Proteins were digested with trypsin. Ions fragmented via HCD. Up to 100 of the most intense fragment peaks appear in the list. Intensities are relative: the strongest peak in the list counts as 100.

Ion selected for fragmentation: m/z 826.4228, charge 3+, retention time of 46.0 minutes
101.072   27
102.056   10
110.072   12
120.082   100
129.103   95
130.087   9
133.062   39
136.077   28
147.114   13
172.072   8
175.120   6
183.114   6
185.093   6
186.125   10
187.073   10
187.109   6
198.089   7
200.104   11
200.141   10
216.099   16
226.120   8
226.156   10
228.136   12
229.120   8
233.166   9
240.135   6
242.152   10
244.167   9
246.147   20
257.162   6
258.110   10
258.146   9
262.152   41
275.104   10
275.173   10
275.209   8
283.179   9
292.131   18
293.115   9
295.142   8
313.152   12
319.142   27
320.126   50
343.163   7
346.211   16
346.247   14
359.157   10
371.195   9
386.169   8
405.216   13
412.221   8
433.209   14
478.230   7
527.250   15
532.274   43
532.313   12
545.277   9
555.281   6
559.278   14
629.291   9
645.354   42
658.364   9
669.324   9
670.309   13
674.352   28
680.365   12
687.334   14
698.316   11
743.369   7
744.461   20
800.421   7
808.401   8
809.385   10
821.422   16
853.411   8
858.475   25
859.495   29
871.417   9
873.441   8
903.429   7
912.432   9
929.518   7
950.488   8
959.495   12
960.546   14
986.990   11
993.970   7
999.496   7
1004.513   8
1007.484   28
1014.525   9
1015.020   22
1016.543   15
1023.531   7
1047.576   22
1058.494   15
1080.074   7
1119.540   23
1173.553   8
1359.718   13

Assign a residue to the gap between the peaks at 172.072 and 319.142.
The interval measures 147.070 and matches phenylalanine (F), residue mass 147.068.

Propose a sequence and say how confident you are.
NGFIQSLKDDPSQSTN[Deamidated]VLGEAKK [0.99]

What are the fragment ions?
120.08	F immonium
129.10	y1-H2O
859.50	y8
101.07	Q immonium
319.14	b3
1015.02	y19-NH3²⁺
1047.58	y10
744.46	y7
960.55	y9
346.25	y3
147.11	y1
1359.72	y13
680.37	y13²⁺
959.50	y18²⁺
313.15	int. PSQ
532.31	y5
258.11	int. GEA
359.16	int. KDD
102.06	E immonium
130.09	y1-NH3
371.20	int. LGEA
1014.53	y19-H2O²⁺
258.15	y5-NH3²⁺
172.07	b2
295.14	int. PSQ-H2O
950.49	y18-H2O²⁺
275.21	y2
1080.07	y20²⁺
1023.53	y19²⁺
743.37	b7-NH3

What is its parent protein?
Immunoglobulin G-binding protein A (spa, P38507, Staphylococcus aureus), residues 123 to 145.

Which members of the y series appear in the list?
y1, y2, y3, y5, y7, y8, y9, y10, y13, y18, y19 and y20.

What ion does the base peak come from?
m/z 120.082, ion F immonium, the immonium ion of phenylalanine.

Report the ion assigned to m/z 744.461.
Ion: y7. m/z: 744.461. Corresponds to the last 7 residues (VLGEAKK), charge 1+.